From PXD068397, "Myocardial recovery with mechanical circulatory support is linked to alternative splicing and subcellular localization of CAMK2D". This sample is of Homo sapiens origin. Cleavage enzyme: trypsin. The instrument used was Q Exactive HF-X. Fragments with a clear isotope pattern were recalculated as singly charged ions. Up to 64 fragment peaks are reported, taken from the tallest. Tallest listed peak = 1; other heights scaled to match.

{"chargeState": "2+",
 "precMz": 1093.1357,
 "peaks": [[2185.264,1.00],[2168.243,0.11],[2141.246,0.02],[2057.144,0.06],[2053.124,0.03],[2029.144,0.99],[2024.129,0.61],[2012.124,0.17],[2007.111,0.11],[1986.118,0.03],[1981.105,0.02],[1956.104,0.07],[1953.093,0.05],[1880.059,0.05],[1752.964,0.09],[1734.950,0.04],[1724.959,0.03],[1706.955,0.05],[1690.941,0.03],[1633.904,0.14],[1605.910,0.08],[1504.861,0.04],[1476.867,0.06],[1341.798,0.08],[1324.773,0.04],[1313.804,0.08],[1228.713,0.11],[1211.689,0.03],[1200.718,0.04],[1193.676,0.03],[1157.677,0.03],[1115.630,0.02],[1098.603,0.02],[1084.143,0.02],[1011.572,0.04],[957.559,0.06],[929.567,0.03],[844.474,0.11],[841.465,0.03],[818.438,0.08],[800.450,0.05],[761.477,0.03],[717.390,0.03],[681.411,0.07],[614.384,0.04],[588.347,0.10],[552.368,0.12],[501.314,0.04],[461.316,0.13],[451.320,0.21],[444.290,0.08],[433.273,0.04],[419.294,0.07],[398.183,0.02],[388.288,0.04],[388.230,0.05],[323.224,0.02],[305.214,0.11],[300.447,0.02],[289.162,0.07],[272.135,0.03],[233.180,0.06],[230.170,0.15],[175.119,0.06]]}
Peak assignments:
* 451.320 = y1 +K(+304.21)
* 552.368 = y2 +T
* 681.411 = y3 +E
* 844.474 = y4 +Y
* 1157.677 = y7 +SLI
* 1724.959 = y12
* 461.316 = b1 +(+304.21)-R
* 957.559 = b5
* 1115.630 = b7 +AS
* 1228.713 = b8 +L
* 1341.798 = b9 +I
* 1504.861 = b10 +Y
* 1633.904 = b11 +E
* 1734.950 = b12 +T
* 1706.955 = y12-H2O
* 841.465 = b4-NH3
* 1011.572 = b6-NH3
* 1098.603 = b7-NH3
* 1211.689 = b8-NH3
* 1324.773 = b9-NH3
* 929.567 = a5
* 1200.718 = a8
* 1313.804 = a9
* 1476.867 = a10
* 1605.910 = a11
* 2185.264 = p
* 398.183 = PWN internal
* 305.214 = intact tag
Candidate sequences: {"(+304.21)-RPWNVASLIYETK(+304.21)": "secure"}
Mods: a TMTpro tag on the N-terminus and a TMTpro tag on K13 | Chemical formula: C89[13C]14H163N21[15N]4O26 | Theoretical neutral mass: 2184.2552 Da | Intensity explained: 44% | Bond coverage: 9 of 12 | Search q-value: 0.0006 | Protein's organism: Homo sapiens | Precursor neutral mass: 2184.257 Da | Residues the ladder does not order: P2-V5